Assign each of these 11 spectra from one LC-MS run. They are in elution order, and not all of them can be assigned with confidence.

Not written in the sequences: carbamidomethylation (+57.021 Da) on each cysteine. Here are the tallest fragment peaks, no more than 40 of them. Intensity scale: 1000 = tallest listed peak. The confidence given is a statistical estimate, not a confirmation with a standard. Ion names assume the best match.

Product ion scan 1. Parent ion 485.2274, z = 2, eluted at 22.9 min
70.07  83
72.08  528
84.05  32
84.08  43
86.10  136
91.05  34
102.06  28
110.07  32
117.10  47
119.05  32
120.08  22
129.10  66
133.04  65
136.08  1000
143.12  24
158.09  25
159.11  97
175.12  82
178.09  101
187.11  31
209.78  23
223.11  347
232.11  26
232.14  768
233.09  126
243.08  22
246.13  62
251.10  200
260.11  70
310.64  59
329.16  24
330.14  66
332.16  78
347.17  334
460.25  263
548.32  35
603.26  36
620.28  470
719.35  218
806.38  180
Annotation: [(72.08, "immonium V"), (86.10, "immonium L/I"), (133.04, "immonium C(cam)"), (136.08, "immonium Y"), (158.09, "y1-NH3+"), (159.11, "int. SV-CO"), (175.12, "y1+"), (187.11, "int. SV"), (223.11, "a2+"), (232.14, "y2+"), (233.09, "b2-H2O+"), (251.10, "b2+"), (260.11, "int. VC"), (310.64, "y5++"), (329.16, "y3-H2O+"), (330.14, "y3-NH3+"), (332.16, "b3-H2O+"), (347.17, "y3+"), (460.25, "y4+"), (603.26, "y5-NH3+"), (620.28, "y5+"), (719.35, "y6+"), (806.38, "y7+")]
Proposed sequence: YSVCIN[+0.9840]GR
Match probability: 99%
Cleavages seen: 7 of 7; Stretches of unproven order: none

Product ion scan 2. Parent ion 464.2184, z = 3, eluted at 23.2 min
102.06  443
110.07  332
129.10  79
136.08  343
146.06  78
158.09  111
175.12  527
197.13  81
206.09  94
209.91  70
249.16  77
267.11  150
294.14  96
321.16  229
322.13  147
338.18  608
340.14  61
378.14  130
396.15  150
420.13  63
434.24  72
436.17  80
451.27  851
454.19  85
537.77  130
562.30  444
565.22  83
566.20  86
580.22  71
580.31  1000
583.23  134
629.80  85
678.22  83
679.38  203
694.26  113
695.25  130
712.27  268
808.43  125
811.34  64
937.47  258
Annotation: [(102.06, "immonium E"), (110.07, "immonium H"), (136.08, "immonium Y"), (158.09, "y1-NH3+"), (175.12, "y1+"), (267.11, "int. HE"), (321.16, "y2-NH3+"), (338.18, "y2+"), (340.14, "int. W[+15.9949]H"), (378.14, "int. HEE-H2O"), (396.15, "int. HEE"), (434.24, "y3-NH3+"), (436.17, "b3-H2O+"), (451.27, "y3+"), (454.19, "b3+"), (537.77, "y8++"), (562.30, "y4-H2O+"), (565.22, "b4-H2O+"), (566.20, "b4-NH3+"), (580.31, "y4+"), (583.23, "b4+"), (629.80, "y9-H2O++"), (679.38, "y5+"), (694.26, "b5-H2O+"), (695.25, "b5-NH3+"), (712.27, "b5+"), (808.43, "y6+"), (811.34, "b6+"), (937.47, "y7+")]
Proposed sequence: NW[+15.9949]HEEVELYR
Match probability: 70%
Runners-up: other [30%]

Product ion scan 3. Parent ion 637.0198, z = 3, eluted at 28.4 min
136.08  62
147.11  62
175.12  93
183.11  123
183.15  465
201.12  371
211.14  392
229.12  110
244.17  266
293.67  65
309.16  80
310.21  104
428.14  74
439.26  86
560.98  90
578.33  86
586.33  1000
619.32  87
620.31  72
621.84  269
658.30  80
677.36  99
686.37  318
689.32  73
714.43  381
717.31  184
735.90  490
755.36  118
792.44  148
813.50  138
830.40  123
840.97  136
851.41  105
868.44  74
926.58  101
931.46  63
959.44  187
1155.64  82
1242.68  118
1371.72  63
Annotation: [(175.12, "y1+"), (183.15, "int. PL-CO"), (201.12, "a2+"), (211.14, "int. PL"), (229.12, "b2+"), (293.67, "y6++"), (310.21, "int. VPL"), (439.26, "b4+"), (560.98, "y17+++"), (578.33, "y12++"), (586.33, "y6+"), (621.84, "y13++"), (677.36, "y14-H2O++"), (686.37, "y14++"), (714.43, "y7+"), (735.90, "y15++"), (792.44, "y16++"), (813.50, "y8+"), (840.97, "y17++"), (868.44, "b9+"), (926.58, "y9+"), (1155.64, "y12+"), (1242.68, "y13+"), (1371.72, "y14+")]
Proposed sequence: EVPLVESGGDLVKPGGSLR
Match probability: 75%
Runners-up: other [25%]

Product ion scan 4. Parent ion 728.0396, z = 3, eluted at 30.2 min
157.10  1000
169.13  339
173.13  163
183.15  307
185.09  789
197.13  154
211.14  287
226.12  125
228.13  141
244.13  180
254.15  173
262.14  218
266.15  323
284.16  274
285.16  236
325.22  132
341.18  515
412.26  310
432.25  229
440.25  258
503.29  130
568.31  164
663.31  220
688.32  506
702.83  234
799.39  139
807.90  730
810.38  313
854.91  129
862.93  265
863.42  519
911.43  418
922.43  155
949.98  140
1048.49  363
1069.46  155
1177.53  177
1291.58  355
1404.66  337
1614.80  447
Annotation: [(157.10, "a2+"), (169.13, "int. PV-CO"), (183.15, "int. PI-CO"), (185.09, "b2+"), (197.13, "int. PV"), (211.14, "int. PI"), (226.12, "int. QP"), (228.13, "int. VQ"), (244.13, "y2-H2O+"), (254.15, "int. PVG"), (262.14, "y2+"), (266.15, "b3-H2O+"), (284.16, "b3+"), (285.16, "int. GVQ"), (341.18, "b4+"), (412.26, "a5+"), (432.25, "y4+"), (440.25, "b5+"), (503.29, "y5+"), (568.31, "b6+"), (663.31, "y6+"), (702.83, "y12++"), (799.39, "y14-NH3++"), (807.90, "y14++"), (810.38, "y7+"), (862.93, "y15-H2O++"), (863.42, "y15-NH3++"), (911.43, "y8+"), (949.98, "y17++"), (1048.49, "y9+"), (1177.53, "y10+"), (1291.58, "y11+"), (1404.66, "y12+"), (1614.80, "y14+")]
Proposed sequence: SPVGVQPILNEHTFCAGLS[+27.9949]K
Match probability: 90%
Cleavages seen: 15 of 19; Stretches of unproven order: S1-P2, P7-I8, G17-L18, S19-K20

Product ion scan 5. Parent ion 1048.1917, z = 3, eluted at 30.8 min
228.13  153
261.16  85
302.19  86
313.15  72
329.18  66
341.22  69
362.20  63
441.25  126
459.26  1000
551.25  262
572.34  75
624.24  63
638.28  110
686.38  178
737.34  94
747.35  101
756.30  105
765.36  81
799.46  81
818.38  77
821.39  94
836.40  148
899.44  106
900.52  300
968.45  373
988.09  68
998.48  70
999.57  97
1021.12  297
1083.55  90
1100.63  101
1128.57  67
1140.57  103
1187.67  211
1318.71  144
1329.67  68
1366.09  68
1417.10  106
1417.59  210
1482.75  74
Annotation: [(228.13, "b2+"), (261.16, "y2+"), (313.15, "int. PTN"), (329.18, "int. TIN"), (341.22, "b3+"), (362.20, "y3+"), (441.25, "y4-H2O+"), (459.26, "y4+"), (572.34, "y5+"), (686.38, "y6+"), (799.46, "y7+"), (821.39, "b15-H2O++"), (900.52, "y8+"), (968.45, "b17-H2O++"), (998.48, "b9-NH3+"), (999.57, "y9+"), (1100.63, "y10+"), (1128.57, "b10+"), (1187.67, "y11+"), (1318.71, "y12+")]
Proposed sequence: QVLSNEKTDLTSNNDYMSTVTINIPTNK selected as M+2
Match probability: 95%
Cleavages seen: 14 of 27; Stretches of unproven order: Q1-V2, S4-L10, T11-Y16, N27-K28

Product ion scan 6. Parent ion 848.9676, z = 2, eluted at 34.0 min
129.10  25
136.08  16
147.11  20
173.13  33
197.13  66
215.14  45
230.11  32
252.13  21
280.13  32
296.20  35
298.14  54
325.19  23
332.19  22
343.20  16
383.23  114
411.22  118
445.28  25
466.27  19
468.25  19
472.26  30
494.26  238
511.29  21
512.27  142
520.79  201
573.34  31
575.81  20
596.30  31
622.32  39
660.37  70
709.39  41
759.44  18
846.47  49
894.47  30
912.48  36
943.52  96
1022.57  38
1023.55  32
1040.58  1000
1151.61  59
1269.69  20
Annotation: [(129.10, "y1-H2O+"), (147.11, "y1+"), (197.13, "int. LT-H2O"), (215.14, "int. LT"), (230.11, "int. TQ"), (298.14, "b3-NH3+"), (325.19, "int. LTQ-H2O"), (332.19, "y3+"), (343.20, "int. LTQ"), (411.22, "b4-NH3+"), (445.28, "y4+"), (468.25, "int. PPSVS"), (472.26, "y10++"), (511.29, "b5-H2O+"), (512.27, "b5-NH3+"), (520.79, "y11++"), (573.34, "y6+"), (575.81, "y12-H2O++"), (660.37, "y7+"), (759.44, "y8+"), (846.47, "y9+"), (943.52, "y10+"), (1022.57, "y11-H2O+"), (1023.55, "y11-NH3+"), (1040.58, "y11+"), (1151.61, "y12-NH3+"), (1269.69, "y13+")]
Proposed sequence: QSVLTQPPSVSGALGQK
Match probability: 99%
Cleavages seen: 10 of 16; Stretches of unproven order: Q1-L4, T5-Q6, G12-A13, G15-Q16

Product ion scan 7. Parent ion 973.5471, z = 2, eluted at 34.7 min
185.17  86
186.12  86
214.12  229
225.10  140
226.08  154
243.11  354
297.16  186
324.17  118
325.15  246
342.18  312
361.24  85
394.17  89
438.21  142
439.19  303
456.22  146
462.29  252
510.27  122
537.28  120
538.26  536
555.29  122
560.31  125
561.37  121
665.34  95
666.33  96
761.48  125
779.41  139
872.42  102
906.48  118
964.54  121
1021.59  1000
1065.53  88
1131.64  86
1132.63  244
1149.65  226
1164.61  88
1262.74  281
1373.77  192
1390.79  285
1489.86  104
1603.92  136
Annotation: [(186.12, "int. NV-CO"), (214.12, "int. NV"), (225.10, "b2-H2O+"), (226.08, "b2-NH3+"), (243.11, "b2+"), (324.17, "b3-H2O+"), (325.15, "b3-NH3+"), (342.18, "b3+"), (361.24, "y3+"), (438.21, "b4-H2O+"), (439.19, "b4-NH3+"), (456.22, "b4+"), (462.29, "y4+"), (537.28, "b5-H2O+"), (538.26, "b5-NH3+"), (555.29, "b5+"), (560.31, "int. PYSLV"), (665.34, "b6-H2O+"), (666.33, "b6-NH3+"), (761.48, "y7+"), (779.41, "b7-NH3+"), (906.48, "b8-H2O+"), (964.54, "precursor-NH3++"), (1021.59, "y9+"), (1131.64, "y10-H2O+"), (1132.63, "y10-NH3+"), (1149.65, "y10+"), (1262.74, "y11+"), (1373.77, "y12-NH3+"), (1390.79, "y12+"), (1489.86, "y13+"), (1603.92, "y14+")]
Proposed sequence: QNVNVQLQPYSLVTTLK selected as M+1
Match probability: 99%
Cleavages seen: 10 of 16; Stretches of unproven order: Q1-N2, P9-Y10, S11-V13, T15-K17

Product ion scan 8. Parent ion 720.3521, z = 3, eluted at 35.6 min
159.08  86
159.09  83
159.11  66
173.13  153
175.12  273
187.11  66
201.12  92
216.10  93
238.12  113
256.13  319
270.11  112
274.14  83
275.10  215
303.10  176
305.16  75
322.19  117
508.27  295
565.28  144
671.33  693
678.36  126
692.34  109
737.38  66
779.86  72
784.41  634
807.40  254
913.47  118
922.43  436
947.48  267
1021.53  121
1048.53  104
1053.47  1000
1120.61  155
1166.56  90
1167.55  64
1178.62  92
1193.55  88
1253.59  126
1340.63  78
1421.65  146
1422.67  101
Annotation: [(159.08, "b2+"), (159.09, "immonium W"), (173.13, "int. SL-CO"), (175.12, "y1+"), (201.12, "int. SL"), (216.10, "int. SQ"), (270.11, "b3-NH3+"), (305.16, "y2-NH3+"), (322.19, "y2+"), (508.27, "y3+"), (671.33, "y4+"), (779.86, "y12++"), (784.41, "y5+"), (807.40, "b8-NH3+"), (922.43, "b9-NH3+"), (947.48, "y6+"), (1048.53, "y7+"), (1193.55, "b12-H2O+"), (1421.65, "y11+")]
Proposed sequence: ASQSLLHSN[+0.9840]GNTYLYWFR selected as M+1
Match probability: 80%
Runners-up: ASQSLLHSNGN[+0.9840]TYLYWFR selected as M+1 [10%]
From protein: Ig-like domain-containing protein (A0A452TSB7)

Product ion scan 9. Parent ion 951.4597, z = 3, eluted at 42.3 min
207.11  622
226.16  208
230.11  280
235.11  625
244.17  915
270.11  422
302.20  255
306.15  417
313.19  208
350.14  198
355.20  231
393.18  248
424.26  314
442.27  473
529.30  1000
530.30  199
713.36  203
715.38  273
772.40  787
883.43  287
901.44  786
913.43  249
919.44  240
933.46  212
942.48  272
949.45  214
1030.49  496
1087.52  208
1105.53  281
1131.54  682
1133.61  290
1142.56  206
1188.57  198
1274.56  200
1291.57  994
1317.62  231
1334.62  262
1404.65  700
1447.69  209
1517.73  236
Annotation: [(207.11, "a2+"), (226.16, "y2-H2O+"), (230.11, "int. QT"), (235.11, "b2+"), (244.17, "y2+"), (306.15, "b3+"), (393.18, "b4+"), (424.26, "y4-H2O+"), (442.27, "y4+"), (529.30, "y5+"), (713.36, "int. PSQTLW"), (715.38, "y6+"), (772.40, "y7+"), (883.43, "y8-H2O+"), (901.44, "y8+"), (919.44, "b9+"), (1030.49, "y9+"), (1087.52, "b10-H2O+"), (1105.53, "b10+"), (1131.54, "y10+"), (1188.57, "b11-H2O+"), (1291.57, "y11+"), (1317.62, "b12-NH3+"), (1334.62, "b12+"), (1404.65, "y12+"), (1517.73, "y13+")]
Proposed sequence: SFASPSQTLWTQIICTEEGWSPTPK selected as M+1
Match probability: 99%
Cleavages seen: 16 of 24; From protein: Sushi domain-containing protein (A0A452QF79); Stretches of unproven order: S1-F2, P5-L9, T11-Q12, P22-T23, P24-K25

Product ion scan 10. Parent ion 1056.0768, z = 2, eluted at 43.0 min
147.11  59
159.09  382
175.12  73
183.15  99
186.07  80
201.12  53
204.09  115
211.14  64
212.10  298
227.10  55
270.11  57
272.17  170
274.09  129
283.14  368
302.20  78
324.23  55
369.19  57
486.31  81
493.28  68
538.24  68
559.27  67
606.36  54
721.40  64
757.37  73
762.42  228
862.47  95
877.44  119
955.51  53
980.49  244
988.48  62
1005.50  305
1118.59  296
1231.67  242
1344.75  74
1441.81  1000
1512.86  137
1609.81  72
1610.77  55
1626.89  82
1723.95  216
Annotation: [(159.09, "immonium W"), (175.12, "y1+"), (183.15, "int. PI-CO"), (201.12, "b2+"), (211.14, "int. PI"), (212.10, "int. PN"), (272.17, "y2+"), (283.14, "int. PNA"), (324.23, "int. PIL"), (369.19, "b3-H2O+"), (486.31, "y4+"), (493.28, "int. PNAPI"), (606.36, "int. PNAPIL"), (721.40, "y12++"), (762.42, "y6+"), (862.47, "y15++"), (877.44, "y7+"), (955.51, "y16++"), (988.48, "y8-NH3+"), (1005.50, "y8+"), (1118.59, "y9+"), (1231.67, "y10+"), (1344.75, "y11+"), (1441.81, "y12+"), (1512.86, "y13+"), (1626.89, "y14+"), (1723.95, "y15+")]
Proposed sequence: ISWPNAPILIQDFETLPR selected as M+1
Match probability: 99%
Cleavages seen: 14 of 17; Stretches of unproven order: I1-S2, F13-E14, T15-L16

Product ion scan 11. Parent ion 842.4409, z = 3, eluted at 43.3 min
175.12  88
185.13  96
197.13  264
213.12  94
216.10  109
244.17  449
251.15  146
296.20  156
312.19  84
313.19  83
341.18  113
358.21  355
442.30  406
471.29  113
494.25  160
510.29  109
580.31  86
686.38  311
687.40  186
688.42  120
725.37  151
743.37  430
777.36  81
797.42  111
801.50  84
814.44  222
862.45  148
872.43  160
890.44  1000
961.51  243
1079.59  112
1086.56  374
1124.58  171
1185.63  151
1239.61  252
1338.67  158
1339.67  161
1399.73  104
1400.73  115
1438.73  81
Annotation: [(197.13, "int. PV"), (216.10, "int. QS"), (244.17, "y2+"), (251.15, "b2+"), (296.20, "int. PVV"), (341.18, "y3-NH3+"), (358.21, "y3+"), (471.29, "y4+"), (494.25, "b8++"), (510.29, "int. PVVVD"), (580.31, "b5+"), (686.38, "y6+"), (725.37, "b6-H2O+"), (743.37, "b6+"), (797.42, "y7-NH3+"), (814.44, "y7+"), (862.45, "a7+"), (872.43, "b7-H2O+"), (890.44, "b7+"), (961.51, "y8+"), (1086.56, "b9+"), (1124.58, "y9+"), (1185.63, "b10+"), (1239.61, "y10+"), (1338.67, "y11+"), (1339.67, "y11+ 13C"), (1399.73, "b12+"), (1400.73, "b12+ 13C")]
Proposed sequence: HLLDTYFPVVVDYFQSQINPK selected as M+2
Match probability: 99%
Cleavages seen: 15 of 20; Stretches of unproven order: H1-L2, L3-T5, S16-Q17, P20-K21

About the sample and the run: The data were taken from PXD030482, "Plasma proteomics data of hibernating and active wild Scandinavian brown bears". Sample: Ursus arctos arctos. Plasma proteomics of wild subadult Scandinavian brown bears sampled during hibernation (winter) and in the active state (summer). Paired winter and summer samples from the same bears allow identification of proteins linked to hibernation physiology. The sample: material: blood plasma (EDTA); extract: 50K MWCO filter permeate. Proteolysis: trypsin. Fragmentation was carried out by HCD, with Q Exactive HF as the instrument.